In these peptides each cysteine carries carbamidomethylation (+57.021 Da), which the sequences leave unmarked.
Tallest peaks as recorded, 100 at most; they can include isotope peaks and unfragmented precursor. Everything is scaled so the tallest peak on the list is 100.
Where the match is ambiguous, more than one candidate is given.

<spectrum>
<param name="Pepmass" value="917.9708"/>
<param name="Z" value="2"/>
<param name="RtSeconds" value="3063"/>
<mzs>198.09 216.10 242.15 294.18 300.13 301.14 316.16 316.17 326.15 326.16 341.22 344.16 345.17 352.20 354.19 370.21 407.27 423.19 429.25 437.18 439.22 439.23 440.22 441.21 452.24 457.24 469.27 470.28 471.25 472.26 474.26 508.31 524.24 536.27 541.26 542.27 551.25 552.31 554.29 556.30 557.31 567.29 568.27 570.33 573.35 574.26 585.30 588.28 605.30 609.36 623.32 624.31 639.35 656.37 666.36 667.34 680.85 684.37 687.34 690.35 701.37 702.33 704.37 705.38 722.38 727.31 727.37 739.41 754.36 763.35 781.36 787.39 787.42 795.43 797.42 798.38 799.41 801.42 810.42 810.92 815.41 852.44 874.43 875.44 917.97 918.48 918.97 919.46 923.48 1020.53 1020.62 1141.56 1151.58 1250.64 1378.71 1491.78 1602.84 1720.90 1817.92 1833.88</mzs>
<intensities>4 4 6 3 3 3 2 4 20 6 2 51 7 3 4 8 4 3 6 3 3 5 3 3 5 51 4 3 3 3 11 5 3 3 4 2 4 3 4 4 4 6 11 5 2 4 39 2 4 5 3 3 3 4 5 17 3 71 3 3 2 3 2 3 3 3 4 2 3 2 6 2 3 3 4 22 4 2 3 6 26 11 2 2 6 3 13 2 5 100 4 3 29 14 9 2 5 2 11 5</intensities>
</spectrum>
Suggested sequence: unknown
Measured neutral mass: 1833.927 Da

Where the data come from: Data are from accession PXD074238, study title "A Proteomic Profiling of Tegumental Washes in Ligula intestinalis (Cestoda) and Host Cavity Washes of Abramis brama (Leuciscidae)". Protein digestion was performed with trypsin. Acquired on timsTOF Pro.